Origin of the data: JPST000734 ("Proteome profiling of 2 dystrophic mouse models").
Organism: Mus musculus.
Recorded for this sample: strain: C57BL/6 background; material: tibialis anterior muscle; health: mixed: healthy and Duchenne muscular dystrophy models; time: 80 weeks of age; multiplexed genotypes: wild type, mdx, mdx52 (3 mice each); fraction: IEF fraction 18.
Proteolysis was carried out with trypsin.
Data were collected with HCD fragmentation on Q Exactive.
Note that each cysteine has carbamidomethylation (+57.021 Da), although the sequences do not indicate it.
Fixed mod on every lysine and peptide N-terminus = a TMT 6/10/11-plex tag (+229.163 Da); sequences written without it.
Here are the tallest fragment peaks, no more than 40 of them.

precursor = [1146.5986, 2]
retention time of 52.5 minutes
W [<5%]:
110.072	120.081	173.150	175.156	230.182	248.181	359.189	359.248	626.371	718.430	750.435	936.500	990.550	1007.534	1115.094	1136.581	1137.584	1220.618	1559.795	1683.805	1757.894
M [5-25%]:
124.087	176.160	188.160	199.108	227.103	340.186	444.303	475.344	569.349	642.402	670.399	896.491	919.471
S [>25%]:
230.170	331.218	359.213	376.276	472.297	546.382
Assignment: ELPTPELM(ox)EAW(diox)GDAVK (prob. 0.90)
Mods: oxidation on M8 and dioxidation on W11
Molecular formula: C96[13C]8H164N20[15N]2O33S
Calculated mass: 2291.1761 Da
Precursor error: +2.9 ppm
Share of listed intensity explained: 88%
Source protein: Complement component C8 beta chain (C8b, Q8BH35)
Protein positions: 441-456
Taxon: Mus musculus
Ions assigned:
- y1, 376.276
- y2, 475.344
- y3, 546.382
- y5, 718.430
- y6, 936.500
- y7, 1007.534
- y8, 1136.581
- b1, 359.213
- b2, 472.297
- b3, 569.349
- b4, 670.399
- b6, 896.491
- y1-NH3, 359.248
- y6-NH3, 919.471
- a1, 331.218
- a2, 444.303
- a4, 642.402
- precursor-H2O^2, 1137.584
- internal-PT, 199.108
- internal-PE, 227.103
- internal-PEL, 340.186
- cleaved tag, 230.170